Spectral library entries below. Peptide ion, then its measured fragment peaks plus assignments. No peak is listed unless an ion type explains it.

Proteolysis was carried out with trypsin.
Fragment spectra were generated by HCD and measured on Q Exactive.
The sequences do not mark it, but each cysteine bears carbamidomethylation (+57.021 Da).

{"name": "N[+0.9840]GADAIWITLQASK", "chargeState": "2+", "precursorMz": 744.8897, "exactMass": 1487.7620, "mz": [129.102,145.060,147.112,159.092,173.055,185.129,187.071,187.144,200.103,215.139,216.097,226.082,234.145,242.149,244.092,258.106,272.176,287.134,300.171,305.181,315.129,325.187,341.108,343.197,359.119,383.207,401.217,402.162,412.145,414.234,415.228,416.212,430.155,433.239,514.298,515.242,525.228,543.239,546.322,647.371,729.316,760.455,929.507,946.533,1059.621,1130.656,1245.691], "relInt": [9,9,11,11,32,6,12,9,7,9,8,6,13,5,26,9,11,5,13,23,7,6,59,15,43,9,11,14,22,7,11,15,68,27,5,17,7,17,24,61,9,46,5,100,26,9,8], "label": ["y1-18","a2","y1","Imm-W","b2","internal AI","internal AD","internal IT-28","internal QA","internal IT","a3","b3-18","y2","internal LQ","b3","internal ADA","internal IW-28","internal QAS","internal IW","y3","internal GADA","internal TLQ-18","b4-18","internal TLQ","b4","internal WIT-18","internal WIT","a5","b5-18","internal TLQA","y4-18","y4-17","b5","y4","internal IWIT","a6","b6-18","b6","y5","y6","b7","y7","y8-17","y8","y9","y10","y11"]}
Confidence in the match: 99%

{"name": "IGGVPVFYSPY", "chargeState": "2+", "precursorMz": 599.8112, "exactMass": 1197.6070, "mz": [120.081,129.102,136.076,143.118,157.097,169.133,171.112,182.081,185.091,197.128,228.134,279.133,283.143,299.206,311.137,311.173,327.203,344.198,366.165,398.169,523.326,670.390], "relInt": [17,17,19,3,9,16,11,6,10,28,29,100,4,25,4,3,7,18,17,5,3,4], "label": ["Imm-F","internal GV-28","Imm-Y","a2","internal GV","internal VP-28","b2","y1","internal SP","internal VP","b3","y2","internal FY-28","a4","internal FY","internal GGVP","b4","internal PVF","y3","internal FYS","b6","b7"]}
Confidence in the match: 99%

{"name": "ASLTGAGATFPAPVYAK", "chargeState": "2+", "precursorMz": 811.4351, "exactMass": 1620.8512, "mz": [120.081,129.102,131.081,136.076,147.112,159.076,169.096,169.133,186.086,187.144,197.128,200.138,215.137,218.149,230.113,254.149,272.160,355.196,360.189,373.204,381.211,412.220,431.230,483.257,501.270,528.283,540.271,577.332,599.316,648.364,745.423,892.487,993.530,1064.562,1121.595,1192.620,1249.646], "relInt": [18,15,11,39,20,17,19,15,9,10,15,14,21,18,13,46,19,11,17,11,38,18,14,10,8,14,18,91,11,8,100,33,32,21,49,15,25], "label": ["Imm-F","y1-18","a2","Imm-Y","y1","b2","internal PA","internal PV-28","internal GAG","internal LT-28","internal PV","y2-18","internal LT","y2","internal TGA","b3-18","b3","b4-18","internal PVY","b4","y3","b5-18","internal APVY","b6-18","b6","internal PAPVY","b7-18","y5","internal PAPVYA","y6","y7","y8","y9","y10","y11","y12","y13"]}
Confidence in the match: 99%